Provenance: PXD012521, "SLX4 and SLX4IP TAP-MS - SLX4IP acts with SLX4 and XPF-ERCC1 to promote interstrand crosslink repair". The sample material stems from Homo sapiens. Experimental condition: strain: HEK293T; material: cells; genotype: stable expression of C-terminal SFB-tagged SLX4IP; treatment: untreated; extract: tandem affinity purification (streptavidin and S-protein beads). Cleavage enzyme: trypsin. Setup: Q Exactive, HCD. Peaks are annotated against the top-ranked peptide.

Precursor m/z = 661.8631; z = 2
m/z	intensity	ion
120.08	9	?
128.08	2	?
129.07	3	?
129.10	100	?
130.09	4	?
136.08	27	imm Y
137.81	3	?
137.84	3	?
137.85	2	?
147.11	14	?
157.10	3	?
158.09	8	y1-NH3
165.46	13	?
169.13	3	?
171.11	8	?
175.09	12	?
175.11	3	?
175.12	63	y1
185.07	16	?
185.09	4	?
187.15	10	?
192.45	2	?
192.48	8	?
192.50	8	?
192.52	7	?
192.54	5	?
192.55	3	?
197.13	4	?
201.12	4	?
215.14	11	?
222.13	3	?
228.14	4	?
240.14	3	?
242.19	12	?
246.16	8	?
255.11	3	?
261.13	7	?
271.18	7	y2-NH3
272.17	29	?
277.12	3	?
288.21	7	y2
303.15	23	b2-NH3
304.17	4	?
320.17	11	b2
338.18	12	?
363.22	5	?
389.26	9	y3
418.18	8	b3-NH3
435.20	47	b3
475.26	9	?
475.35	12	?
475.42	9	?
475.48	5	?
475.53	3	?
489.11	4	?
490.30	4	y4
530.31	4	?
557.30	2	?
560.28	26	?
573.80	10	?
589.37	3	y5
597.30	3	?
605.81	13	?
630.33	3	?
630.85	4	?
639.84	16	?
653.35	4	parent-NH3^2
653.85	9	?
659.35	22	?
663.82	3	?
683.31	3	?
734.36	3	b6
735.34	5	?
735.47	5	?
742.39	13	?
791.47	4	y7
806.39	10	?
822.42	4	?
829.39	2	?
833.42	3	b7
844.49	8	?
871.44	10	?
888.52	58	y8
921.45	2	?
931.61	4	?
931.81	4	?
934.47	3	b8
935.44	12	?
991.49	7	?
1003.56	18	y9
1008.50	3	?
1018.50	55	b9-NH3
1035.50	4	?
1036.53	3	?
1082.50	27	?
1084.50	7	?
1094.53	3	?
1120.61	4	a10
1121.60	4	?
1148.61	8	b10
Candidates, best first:
* YRDPTTVTTLR: 99%
Modifications: none
Elemental formula: C57H95N17O19
Neutral mass: 1321.712 Da
Stretches of unproven order: Y1-R2
Likely also present: IKFEM(+15.99)EQNLR/2 at m/z 662.34, with 242.19 [b2], 530.31 [y4], 659.35 [y5], 806.39 [y6], 1082.50 [y8]